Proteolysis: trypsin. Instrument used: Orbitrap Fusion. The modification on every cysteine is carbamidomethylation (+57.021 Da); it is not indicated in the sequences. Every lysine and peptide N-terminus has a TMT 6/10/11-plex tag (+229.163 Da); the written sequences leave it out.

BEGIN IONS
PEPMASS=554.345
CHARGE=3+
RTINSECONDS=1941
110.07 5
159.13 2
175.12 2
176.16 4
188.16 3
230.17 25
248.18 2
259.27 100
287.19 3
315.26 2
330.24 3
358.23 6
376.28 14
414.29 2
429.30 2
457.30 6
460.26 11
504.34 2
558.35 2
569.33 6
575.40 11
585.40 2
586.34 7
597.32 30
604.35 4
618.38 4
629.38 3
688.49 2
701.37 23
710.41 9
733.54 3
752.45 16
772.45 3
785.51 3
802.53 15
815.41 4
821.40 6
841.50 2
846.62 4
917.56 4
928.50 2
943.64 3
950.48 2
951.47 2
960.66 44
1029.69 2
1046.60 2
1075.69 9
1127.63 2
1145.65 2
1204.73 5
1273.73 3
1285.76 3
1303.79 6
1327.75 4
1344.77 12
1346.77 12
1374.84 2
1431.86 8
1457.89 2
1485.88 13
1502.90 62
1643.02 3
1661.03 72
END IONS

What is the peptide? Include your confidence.
GAVEN[+0.9840]NLKK
Confidence in the match: high

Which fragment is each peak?
376.28 [y1], 733.54 [y2], 846.62 [y3], 960.66 [y4], 1075.69 [y5], 1204.73 [y6], 1303.79 [y7], 1374.84 [y8], 287.19 [b1], 358.23 [b2], 457.30 [b3], 586.34 [b4], 701.37 [b5], 815.41 [b6], 928.50 [b7], 1285.76 [b8], 943.64 [y4-NH3], 330.24 [a2], 429.30 [a3], 558.35 [a4], 1661.03 [precursor], 585.40 [int NLK], 230.17 [cleaved tag]

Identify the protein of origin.
Probable spore germination lipoprotein YhcN (yhcN, P54598), residues 121 to 129.